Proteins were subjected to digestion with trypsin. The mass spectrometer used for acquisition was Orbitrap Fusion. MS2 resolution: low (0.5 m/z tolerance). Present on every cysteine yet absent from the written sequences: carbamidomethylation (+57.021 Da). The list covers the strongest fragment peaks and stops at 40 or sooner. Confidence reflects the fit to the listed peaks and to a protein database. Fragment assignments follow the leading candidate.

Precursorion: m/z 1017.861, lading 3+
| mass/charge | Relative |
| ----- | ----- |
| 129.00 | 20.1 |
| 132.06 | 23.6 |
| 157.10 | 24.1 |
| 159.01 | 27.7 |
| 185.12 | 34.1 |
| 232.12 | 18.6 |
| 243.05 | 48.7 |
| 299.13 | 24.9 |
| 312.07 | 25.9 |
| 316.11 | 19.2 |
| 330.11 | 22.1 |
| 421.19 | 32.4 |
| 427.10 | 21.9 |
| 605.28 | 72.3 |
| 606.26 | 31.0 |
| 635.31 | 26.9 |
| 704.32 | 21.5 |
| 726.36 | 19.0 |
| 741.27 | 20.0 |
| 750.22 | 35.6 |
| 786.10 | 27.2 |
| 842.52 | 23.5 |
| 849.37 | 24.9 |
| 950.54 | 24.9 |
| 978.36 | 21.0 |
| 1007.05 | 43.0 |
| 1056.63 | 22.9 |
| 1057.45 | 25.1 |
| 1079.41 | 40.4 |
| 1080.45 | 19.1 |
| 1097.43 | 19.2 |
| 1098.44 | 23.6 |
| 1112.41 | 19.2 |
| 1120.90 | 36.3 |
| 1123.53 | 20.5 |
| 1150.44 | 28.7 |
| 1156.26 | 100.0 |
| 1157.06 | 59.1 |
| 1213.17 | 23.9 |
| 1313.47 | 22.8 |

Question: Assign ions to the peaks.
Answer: 421.19 [y3], 635.31 [y5], 750.22 [y6], 849.37 [y7], 978.36 [y8], 1079.41 [y9], 1150.44 [y10], 786.10 [y13++], 842.52 [y14++], 605.28 [y15+++], 950.54 [y16++], 1007.05 [y17++], 1056.63 [y18++], 1120.90 [y19++], 1156.26 [y20++], 185.12 [b2], 299.13 [b3], 427.10 [b4], 157.10 [a2], 741.27 [b7 or b14++], 1313.47 [y11 or y23++], 1080.45 [y9 M+1]

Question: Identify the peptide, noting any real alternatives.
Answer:
1. LANQSNIAQVLSELKEYATEVDVDFVR (0.99)

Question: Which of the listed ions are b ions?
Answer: b2, b3 and b4.

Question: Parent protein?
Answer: AP complex subunit beta (AP-1-2beta, Q24253, Drosophila melanogaster), residues 346 to 372.

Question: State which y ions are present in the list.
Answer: y3, y5, y6, y7, y8, y9, y10, y13, y14, y15, y16, y17, y18, y19 and y20.

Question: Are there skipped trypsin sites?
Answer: No cut occurred after K15, so the count is 1.